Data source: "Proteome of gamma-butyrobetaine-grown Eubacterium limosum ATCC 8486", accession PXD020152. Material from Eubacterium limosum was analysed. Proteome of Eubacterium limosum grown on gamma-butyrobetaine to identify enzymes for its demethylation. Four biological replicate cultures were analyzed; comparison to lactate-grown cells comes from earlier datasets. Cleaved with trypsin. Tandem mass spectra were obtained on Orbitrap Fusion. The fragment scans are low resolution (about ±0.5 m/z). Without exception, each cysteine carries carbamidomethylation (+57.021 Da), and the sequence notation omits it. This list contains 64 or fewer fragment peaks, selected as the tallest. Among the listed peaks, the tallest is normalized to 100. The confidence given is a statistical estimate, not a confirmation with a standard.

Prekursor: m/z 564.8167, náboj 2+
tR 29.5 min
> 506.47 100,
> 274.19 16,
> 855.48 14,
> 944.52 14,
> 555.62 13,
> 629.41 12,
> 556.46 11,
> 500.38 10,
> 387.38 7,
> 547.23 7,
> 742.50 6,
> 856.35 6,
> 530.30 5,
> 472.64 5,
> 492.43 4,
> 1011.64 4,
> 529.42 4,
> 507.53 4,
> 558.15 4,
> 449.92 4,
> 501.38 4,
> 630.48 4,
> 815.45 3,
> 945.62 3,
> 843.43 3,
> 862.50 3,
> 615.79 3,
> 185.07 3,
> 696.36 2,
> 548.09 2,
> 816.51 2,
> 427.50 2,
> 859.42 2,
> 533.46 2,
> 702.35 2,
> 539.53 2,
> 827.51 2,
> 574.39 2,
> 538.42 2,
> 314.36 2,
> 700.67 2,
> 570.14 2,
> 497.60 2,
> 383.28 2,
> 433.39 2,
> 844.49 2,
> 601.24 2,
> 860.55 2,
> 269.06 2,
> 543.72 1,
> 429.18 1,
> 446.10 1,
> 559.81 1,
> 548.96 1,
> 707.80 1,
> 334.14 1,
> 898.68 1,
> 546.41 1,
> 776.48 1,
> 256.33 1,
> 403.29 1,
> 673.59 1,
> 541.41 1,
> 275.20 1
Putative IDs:
  AIEDAEIIRV (99%)
Modifications: none; Formula: C49H85N13O17; Calculated monoisotopic mass: 1127.6186 Da; Share of listed intensity explained: 67%; Observed mass: 1127.619 Da; Residues the ladder does not order: D4-A5
Ion assignments: 185.07 -> b2; 274.19 -> y2; 387.38 -> y3; 500.38 -> y4; 501.38 -> y4 M+1; 506.47 -> b9 2+; 529.42 -> y9 2+; 555.62 -> parent-H2O 2+; 629.41 -> y5; 630.48 -> y5 M+1; 742.50 -> b7; 815.45 -> y7; 827.51 -> a8; 855.48 -> b8; 856.35 -> b8 M+1; 944.52 -> y8; 945.62 -> y8 M+1; 1011.64 -> b9